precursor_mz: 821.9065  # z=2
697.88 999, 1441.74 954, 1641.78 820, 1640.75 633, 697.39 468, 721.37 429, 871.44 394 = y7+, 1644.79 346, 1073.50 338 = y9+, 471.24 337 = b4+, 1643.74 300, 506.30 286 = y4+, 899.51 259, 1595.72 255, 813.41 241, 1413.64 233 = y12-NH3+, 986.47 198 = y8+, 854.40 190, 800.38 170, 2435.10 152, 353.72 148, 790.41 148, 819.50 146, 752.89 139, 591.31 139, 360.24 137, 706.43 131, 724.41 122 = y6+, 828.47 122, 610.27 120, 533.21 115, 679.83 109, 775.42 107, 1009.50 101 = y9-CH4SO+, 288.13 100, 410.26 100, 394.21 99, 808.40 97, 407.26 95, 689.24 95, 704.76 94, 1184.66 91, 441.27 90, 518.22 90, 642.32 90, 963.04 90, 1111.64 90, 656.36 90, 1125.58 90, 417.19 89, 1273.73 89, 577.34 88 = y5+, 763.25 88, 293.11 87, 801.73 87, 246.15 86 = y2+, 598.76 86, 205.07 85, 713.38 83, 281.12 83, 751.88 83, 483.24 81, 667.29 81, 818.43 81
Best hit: VIEEVSDM(ox)FAFIAR
Assignment confidence: 99%
Modified residues: oxidation on M8
Formula: C74H115N17O23S
Theoretical neutral mass: 1641.8072 Da
Mass error: -5.4 ppm
Matched intensity: 18%
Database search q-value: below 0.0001
Species: Bos taurus
Observed mass: 1641.798 Da
Residues whose order the peaks leave open: V1-E4, F11-I12, A13-R14

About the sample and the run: The sample was sourced from Bos taurus. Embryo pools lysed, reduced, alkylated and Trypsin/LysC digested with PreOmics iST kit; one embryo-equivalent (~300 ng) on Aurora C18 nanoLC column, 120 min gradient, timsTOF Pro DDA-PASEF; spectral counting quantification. Sample details: strain: Holstein (donor dams); material: pooled embryos; setting: developed in vivo; time: blastocyst. enzyme=trypsin. MS used: timsTOF Pro.